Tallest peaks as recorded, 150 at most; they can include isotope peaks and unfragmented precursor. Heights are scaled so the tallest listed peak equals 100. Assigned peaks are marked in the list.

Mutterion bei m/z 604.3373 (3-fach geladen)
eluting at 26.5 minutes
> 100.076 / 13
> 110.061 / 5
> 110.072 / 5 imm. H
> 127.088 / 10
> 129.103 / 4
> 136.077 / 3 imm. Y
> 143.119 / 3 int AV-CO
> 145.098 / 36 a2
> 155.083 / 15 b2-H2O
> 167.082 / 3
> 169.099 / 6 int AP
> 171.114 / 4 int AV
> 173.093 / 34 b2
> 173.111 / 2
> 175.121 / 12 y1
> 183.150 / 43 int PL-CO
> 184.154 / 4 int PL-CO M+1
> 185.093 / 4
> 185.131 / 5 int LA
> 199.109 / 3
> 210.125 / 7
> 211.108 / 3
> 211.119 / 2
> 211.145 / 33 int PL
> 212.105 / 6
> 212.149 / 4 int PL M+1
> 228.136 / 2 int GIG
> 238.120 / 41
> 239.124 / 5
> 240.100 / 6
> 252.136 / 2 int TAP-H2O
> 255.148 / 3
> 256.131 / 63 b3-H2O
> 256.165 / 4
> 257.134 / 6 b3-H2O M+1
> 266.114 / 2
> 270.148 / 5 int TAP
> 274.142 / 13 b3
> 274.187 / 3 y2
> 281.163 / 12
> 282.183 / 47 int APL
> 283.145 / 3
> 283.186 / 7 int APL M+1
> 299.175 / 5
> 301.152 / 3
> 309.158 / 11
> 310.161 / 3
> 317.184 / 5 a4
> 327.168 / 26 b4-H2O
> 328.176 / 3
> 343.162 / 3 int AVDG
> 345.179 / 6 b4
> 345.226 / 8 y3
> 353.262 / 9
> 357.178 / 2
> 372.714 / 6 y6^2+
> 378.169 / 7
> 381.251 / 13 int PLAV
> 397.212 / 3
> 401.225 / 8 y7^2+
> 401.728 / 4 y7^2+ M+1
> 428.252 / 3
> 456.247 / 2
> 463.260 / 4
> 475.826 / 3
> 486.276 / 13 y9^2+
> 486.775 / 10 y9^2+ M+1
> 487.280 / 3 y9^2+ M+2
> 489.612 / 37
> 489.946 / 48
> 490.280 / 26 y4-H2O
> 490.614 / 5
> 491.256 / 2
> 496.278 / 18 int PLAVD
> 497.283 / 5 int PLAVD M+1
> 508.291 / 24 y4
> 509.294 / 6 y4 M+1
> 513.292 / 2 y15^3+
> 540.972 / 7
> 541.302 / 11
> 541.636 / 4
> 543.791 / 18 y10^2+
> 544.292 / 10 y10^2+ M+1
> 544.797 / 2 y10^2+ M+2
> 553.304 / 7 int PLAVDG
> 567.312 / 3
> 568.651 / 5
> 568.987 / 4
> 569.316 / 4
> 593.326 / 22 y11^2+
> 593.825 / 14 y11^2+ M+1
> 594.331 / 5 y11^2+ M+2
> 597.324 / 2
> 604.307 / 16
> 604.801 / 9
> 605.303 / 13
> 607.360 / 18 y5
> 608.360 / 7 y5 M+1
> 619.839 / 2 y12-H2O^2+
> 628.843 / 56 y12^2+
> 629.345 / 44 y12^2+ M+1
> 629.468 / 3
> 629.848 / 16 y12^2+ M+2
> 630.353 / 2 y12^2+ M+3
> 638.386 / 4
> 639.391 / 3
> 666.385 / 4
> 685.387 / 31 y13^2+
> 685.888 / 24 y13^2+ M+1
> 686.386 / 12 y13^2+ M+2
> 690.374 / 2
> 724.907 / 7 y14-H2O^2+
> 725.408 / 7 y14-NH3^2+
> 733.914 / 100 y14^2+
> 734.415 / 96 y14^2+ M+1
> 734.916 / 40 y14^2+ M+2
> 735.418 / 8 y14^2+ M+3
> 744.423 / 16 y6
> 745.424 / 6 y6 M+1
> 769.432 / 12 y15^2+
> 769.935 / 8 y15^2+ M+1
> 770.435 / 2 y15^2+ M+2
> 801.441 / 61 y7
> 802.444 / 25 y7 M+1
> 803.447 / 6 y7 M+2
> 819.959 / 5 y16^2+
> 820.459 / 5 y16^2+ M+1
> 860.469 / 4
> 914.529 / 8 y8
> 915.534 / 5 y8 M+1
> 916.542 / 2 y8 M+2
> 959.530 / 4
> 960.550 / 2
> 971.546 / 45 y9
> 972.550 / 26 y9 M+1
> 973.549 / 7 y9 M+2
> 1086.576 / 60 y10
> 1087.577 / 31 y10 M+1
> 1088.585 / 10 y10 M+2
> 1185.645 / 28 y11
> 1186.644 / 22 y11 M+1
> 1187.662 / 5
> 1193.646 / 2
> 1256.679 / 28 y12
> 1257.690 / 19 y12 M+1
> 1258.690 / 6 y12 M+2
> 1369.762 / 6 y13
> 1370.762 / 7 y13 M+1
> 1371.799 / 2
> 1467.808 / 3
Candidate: ATTAPLAVDGIGHVYAVR
Confidence in the match: near certain, 99%
Mods: none
Molecular formula: C81H131N23O24
Theoretical neutral mass: 1809.9737 Da
Error: +9.0 ppm
Cleavages seen: 16 of 17
Protein match: Efflux RND transporter periplasmic adaptor subunit (C3Y92_12865, A0A4P6I2K8)
Residues: 53-70

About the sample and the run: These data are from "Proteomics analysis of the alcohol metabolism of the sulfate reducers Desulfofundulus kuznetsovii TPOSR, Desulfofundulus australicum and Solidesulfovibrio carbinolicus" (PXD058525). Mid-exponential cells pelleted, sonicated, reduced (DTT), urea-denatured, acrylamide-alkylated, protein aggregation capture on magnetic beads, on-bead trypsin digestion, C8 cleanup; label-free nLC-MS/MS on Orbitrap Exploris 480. Sample conditions: material: cells; genotype: wild type; treatment: electron donor: ethanol; dose: 20 mM; medium: sulfate basal medium with cobalt and vitamin B12; time: mid-exponential phase. The peptides result from digestion with trypsin. Fragmentation: HCD; instrument: Orbitrap Exploris 480.